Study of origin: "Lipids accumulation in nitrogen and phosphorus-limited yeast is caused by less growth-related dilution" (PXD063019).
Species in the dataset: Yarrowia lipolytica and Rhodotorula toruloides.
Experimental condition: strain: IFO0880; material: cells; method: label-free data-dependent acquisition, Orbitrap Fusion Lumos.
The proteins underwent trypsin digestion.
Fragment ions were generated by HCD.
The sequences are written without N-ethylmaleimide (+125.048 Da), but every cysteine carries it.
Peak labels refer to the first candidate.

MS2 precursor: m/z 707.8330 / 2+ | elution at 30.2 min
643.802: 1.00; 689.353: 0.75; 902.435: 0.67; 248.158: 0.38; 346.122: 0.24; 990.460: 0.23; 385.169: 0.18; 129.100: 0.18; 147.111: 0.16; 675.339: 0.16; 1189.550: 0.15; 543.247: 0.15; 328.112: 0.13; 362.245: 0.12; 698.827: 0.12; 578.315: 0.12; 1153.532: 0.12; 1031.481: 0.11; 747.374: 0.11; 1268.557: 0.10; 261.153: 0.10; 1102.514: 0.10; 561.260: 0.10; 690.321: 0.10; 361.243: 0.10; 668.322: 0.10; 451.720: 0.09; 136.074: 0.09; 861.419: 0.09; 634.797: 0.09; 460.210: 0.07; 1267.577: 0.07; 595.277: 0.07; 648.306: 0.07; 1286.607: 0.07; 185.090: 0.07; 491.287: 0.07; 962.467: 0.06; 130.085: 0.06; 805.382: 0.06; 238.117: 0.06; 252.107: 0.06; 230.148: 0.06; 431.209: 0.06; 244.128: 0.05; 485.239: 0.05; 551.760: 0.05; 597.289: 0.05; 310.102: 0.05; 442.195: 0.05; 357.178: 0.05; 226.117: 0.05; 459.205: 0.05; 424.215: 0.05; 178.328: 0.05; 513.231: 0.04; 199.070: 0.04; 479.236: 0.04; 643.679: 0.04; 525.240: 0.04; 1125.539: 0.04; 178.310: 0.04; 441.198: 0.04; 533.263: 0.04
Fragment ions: 147.111 y1 +K; 597.289 y5; 668.322 y6 +A; 805.382 y7 +H; 902.435 y8 +P; 451.720 y8++; 1031.481 y9 +E; 1102.514 y10 +A; 551.760 y10++; 1189.550 y11 +S; 595.277 y11++; 1286.607 y12 +P; 643.802 y12++; 226.117 b3 +GAP; 513.231 b6 +SAE; 1268.557 b13; 129.100 y1-H2O; 130.085 y1-NH3; 543.247 y10-NH3++; 634.797 y12-H2O++; 698.827 precursor-H2O++; 185.090 int PS; 385.169 int PSAE
First choice: GAPSAEPHASESFK
Assignment confidence: 0.99
Monoisotopic mass: 1413.6525 Da
Mass error: -0.7 ppm
Share of listed intensity explained: 47%
Bond coverage: 9 of 13
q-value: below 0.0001
Precursor neutral mass: 1413.651 Da
Specificity: one end was not made by the enzyme
Stretches of unproven order: G1-A2, S10-F13